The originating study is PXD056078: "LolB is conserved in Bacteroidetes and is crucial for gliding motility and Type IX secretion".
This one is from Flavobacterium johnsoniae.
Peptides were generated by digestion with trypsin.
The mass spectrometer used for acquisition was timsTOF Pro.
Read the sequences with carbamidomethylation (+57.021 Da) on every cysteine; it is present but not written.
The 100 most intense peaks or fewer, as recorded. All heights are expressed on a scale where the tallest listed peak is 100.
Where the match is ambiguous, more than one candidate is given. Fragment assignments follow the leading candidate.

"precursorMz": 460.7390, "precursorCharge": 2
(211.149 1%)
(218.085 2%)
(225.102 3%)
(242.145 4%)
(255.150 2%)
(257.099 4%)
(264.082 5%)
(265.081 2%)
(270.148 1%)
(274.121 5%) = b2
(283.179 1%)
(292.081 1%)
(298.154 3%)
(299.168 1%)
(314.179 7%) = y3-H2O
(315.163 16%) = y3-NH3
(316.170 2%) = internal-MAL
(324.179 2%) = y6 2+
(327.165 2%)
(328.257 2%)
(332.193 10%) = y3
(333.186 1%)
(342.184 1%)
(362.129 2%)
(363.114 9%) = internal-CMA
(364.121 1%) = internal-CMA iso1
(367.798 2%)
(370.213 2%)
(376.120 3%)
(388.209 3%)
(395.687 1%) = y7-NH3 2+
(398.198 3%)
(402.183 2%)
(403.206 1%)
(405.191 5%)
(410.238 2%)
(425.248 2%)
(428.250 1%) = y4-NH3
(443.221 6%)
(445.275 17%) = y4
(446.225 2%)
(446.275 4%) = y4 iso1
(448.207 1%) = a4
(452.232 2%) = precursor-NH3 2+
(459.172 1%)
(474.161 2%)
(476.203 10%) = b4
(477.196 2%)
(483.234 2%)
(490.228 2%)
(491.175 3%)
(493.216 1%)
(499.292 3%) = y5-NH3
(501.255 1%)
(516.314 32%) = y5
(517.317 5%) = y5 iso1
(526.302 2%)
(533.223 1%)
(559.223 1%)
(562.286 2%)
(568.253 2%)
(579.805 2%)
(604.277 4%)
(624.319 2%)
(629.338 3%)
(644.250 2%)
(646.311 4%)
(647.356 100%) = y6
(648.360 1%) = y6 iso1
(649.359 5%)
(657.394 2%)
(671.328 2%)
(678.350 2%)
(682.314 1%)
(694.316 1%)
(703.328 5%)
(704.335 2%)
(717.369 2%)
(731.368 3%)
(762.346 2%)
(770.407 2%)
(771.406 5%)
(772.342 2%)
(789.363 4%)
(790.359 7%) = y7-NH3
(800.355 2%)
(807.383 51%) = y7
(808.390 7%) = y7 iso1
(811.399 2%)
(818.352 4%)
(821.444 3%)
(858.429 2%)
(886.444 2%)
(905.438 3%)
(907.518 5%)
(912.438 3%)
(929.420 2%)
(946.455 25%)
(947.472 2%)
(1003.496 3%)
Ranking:
#1 LCMALQGK - 99%
PTMs: only the fixed ones; Chemical formula: C38H69N11O11S2; Calculated monoisotopic mass: 919.4619 Da; Error: +1.6 ppm; Matched intensity: 59%; Cleavages seen: 5 of 7; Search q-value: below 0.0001; Protein: Alanine--tRNA ligase (alaS, A5FIP9); Residues: 242-249; Organism: Flavobacterium johnsoniae